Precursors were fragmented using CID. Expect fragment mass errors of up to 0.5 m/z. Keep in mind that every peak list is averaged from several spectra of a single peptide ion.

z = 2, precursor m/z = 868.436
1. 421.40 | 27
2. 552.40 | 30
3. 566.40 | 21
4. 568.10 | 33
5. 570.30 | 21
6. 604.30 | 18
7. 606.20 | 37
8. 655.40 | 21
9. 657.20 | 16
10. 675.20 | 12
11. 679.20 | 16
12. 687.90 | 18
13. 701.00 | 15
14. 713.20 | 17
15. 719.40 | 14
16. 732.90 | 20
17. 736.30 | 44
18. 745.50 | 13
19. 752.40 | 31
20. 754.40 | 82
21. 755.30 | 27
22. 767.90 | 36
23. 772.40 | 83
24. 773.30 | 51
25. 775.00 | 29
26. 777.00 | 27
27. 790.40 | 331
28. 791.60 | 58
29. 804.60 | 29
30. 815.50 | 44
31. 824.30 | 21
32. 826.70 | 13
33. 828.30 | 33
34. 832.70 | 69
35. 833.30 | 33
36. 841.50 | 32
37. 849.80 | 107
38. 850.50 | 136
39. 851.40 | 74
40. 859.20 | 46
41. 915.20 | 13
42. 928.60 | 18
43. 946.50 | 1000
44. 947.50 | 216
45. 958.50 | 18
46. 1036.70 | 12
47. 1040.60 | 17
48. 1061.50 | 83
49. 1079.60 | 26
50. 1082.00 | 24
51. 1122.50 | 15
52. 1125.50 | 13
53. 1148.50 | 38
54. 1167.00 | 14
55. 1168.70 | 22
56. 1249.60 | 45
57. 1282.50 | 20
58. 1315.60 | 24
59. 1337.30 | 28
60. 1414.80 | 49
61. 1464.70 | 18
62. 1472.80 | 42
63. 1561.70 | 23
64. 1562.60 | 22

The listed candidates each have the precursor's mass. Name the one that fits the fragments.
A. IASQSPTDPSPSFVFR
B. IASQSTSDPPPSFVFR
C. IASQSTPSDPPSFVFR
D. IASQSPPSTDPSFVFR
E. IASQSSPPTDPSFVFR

IASQSTSDPPPSFVFR, option B.

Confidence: 0.99
Labelled peaks:
421.40  y3
655.40  y5
752.40  y6
849.80  y7
946.50  y8
1061.50  y9
1148.50  y10
1249.60  y11
790.40  b8
1168.70  b12
1315.60  b13
1414.80  b14
1561.70  b15
570.30  b6-18
772.40  b8-18
791.60  b8 M+1
947.50  y8 M+1
1562.60  b15 M+1